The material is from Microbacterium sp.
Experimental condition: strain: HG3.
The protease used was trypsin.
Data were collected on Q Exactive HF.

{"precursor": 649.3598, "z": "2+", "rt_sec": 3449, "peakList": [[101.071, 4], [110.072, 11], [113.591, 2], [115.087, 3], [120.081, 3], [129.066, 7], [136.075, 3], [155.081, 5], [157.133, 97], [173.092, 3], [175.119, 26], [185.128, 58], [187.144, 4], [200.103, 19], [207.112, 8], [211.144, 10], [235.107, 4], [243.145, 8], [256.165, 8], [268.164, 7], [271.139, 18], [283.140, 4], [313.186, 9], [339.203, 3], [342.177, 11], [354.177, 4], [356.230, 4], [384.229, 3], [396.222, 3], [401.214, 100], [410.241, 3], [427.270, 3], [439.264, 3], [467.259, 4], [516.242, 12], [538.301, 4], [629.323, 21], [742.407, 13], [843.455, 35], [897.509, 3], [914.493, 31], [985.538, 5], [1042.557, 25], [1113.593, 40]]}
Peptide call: AIAGAATILDPER
Reliability: fair
Alternative assignments: ALAGAATLLDPER (speculative)
These differ only by I and L, which have the same mass.
Neutral mass: 1296.705 Da
Peak annotations (top candidate): 101.07 = int AG-CO, 129.07 = int AG, 155.08 = int AT-H2O, 157.13 = a(2)+, 173.09 = int AT, 175.12 = y(1)+, 185.13 = b(2)+, 200.10 = int AGA, 256.17 = b(3)+, 271.14 = int AGAA, 313.19 = b(4)+, 356.23 = a(5)+, 384.23 = b(5)+, 401.21 = y(3)+, 516.24 = y(4)+, 538.30 = b(7)-H2O+, 629.32 = y(5)+, 742.41 = y(6)+, 843.46 = y(7)+, 897.51 = b(10)+, 914.49 = y(8)+, 985.54 = y(9)+, 1042.56 = y(10)+, 1113.59 = y(11)+